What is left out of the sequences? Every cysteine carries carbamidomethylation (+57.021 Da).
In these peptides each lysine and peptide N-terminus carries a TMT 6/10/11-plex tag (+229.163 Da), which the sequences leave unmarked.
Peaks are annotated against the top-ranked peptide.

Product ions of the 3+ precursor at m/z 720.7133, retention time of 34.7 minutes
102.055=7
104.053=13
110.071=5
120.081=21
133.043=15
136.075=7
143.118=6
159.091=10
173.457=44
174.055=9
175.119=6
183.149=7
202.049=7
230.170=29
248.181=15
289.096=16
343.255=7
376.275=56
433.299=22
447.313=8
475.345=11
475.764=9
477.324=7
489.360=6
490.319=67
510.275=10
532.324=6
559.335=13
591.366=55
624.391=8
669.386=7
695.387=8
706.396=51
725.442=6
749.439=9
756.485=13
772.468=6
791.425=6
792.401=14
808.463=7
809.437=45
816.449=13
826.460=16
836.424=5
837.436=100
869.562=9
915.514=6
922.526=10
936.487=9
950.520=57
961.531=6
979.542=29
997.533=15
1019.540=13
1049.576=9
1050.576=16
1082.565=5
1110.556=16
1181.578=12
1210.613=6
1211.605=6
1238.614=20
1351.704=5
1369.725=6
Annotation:
mz,ion
837.436,b5
490.319,y3
950.520,b6
376.275,y1
591.366,y4
706.396,b4
809.437,y5
979.542,y7
230.170,cleaved tag
433.299,y2
120.081,imm. F
1238.614,b9
1110.556,b7
1050.576,y8
289.096,int. CAG
133.043,imm. C(cam)
792.401,y5-NH3
104.053,imm. M
559.335,b3
1181.578,b8
922.526,y6
159.091,imm. W
102.055,imm. E
791.425,y5-H2O
1210.613,y9
961.531,y7-H2O
1351.704,b10
1082.565,a7
ID: VTEFMLCAGLW[Dioxidation]TGGK (90%)
Mods: dioxidation on W11; Elemental formula: C91[13C]8H156N20[15N]2O27S2; Calculated monoisotopic mass: 2159.1161 Da; Error: +0.9 ppm; Bonds covered: 12 of 14; From protein: Kallikrein-2 (KLK2, P20151); Taxon: Homo sapiens; Measured neutral mass: 2159.118 Da

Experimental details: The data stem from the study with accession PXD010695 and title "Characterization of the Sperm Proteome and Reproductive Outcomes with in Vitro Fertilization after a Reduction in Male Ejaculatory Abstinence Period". Sample: Homo sapiens. Sample details: material: sperm from semen; clinical group: normal. The digestion used trypsin. Fragmentation by HCD; spectra measured on Orbitrap Fusion.